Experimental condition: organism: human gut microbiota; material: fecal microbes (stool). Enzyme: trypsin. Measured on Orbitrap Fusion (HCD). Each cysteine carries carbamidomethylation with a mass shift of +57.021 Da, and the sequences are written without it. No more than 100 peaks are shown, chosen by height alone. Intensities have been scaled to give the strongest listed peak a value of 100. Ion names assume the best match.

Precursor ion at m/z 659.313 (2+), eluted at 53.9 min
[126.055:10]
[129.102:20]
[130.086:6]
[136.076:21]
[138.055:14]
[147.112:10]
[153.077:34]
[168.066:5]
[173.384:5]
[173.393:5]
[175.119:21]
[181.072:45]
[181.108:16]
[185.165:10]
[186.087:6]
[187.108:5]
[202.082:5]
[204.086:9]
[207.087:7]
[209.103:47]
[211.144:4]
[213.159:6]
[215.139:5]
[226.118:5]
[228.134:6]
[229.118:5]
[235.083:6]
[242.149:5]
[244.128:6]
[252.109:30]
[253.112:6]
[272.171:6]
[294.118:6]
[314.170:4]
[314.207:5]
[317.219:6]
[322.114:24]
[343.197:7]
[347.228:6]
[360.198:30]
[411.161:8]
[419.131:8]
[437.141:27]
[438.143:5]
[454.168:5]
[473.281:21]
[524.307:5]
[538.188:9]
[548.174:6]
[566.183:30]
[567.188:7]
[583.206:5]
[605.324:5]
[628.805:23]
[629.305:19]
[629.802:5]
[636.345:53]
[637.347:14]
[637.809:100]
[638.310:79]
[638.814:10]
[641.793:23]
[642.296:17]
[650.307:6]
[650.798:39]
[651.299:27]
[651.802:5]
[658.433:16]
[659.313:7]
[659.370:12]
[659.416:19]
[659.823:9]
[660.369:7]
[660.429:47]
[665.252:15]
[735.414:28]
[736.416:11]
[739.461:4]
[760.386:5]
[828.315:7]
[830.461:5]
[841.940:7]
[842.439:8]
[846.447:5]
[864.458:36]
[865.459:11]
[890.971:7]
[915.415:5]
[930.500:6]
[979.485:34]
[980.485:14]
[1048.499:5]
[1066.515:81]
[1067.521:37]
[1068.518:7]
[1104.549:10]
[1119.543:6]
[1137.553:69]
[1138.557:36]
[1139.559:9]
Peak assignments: 175.119 [y1]; 360.198 [y3]; 473.281 [y4]; 636.345 [y5]; 735.414 [y6]; 864.458 [y7]; 979.485 [y8]; 1066.515 [y9]; 1137.553 [y10]; 181.072 [b1]; 252.109 [b2]; 454.168 [b4]; 583.206 [b5]; 846.447 [y7-H2O]; 1048.499 [y9-H2O]; 1119.543 [y10-H2O]; 153.077 [a1]; 650.307 [prec-H2O(2+)]; 650.798 [prec-NH3(2+)]; 659.313 [prec(2+)]; 186.087 [int. GQ]; 229.118 [int. EV]; 136.076 [Y immonium]; 253.112 [b2 13C]; 637.347 [y5 13C]; 651.299 [prec-NH3(2+) 13C]; 651.802 [prec-NH3(2+) 13C2]; 736.416 [y6 13C]; 865.459 [y7 13C]; 980.485 [y8 13C]; 1067.521 [y9 13C]; 1068.518 [y9 13C2]; 1138.557 [y10 13C]; 1139.559 [y10 13C2]
Match: (carb)-HASDEVYLGQR
Certainty: 90%
Molecular formula: C55H84N18O20 | Theoretical neutral mass: 1316.6109 Da | Intensity explained: 47% | Measured neutral mass: 1316.611 Da | Residues the ladder does not order: G9-Q10